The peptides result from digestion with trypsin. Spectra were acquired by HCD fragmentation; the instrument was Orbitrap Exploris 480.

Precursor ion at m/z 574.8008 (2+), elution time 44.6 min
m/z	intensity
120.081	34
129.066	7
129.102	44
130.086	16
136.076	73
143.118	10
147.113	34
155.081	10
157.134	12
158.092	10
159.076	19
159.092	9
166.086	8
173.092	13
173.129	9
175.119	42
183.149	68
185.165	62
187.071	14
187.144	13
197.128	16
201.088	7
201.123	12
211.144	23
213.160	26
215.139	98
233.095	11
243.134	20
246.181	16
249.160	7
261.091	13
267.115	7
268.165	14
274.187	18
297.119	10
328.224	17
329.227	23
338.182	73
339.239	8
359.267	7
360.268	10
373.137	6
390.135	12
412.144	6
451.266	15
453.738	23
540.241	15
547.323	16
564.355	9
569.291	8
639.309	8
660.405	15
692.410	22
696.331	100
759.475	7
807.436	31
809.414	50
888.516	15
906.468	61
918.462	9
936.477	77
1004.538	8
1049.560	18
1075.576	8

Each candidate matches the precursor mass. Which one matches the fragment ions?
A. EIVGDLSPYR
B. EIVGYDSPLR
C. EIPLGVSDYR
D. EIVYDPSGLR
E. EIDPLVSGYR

C (EIPLGVSDYR).

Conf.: 99%
Fragment assignments: [(696.331, "y6"), (215.139, "a2"), (338.182, "y2"), (136.076, "Y immonium"), (906.468, "y8"), (809.414, "y7"), (175.119, "y1"), (453.738, "y8++"), (243.134, "b2"), (540.241, "y4"), (268.165, "internal PLG"), (158.092, "y1-NH3"), (569.291, "internal PLGVSD"), (639.309, "y5")]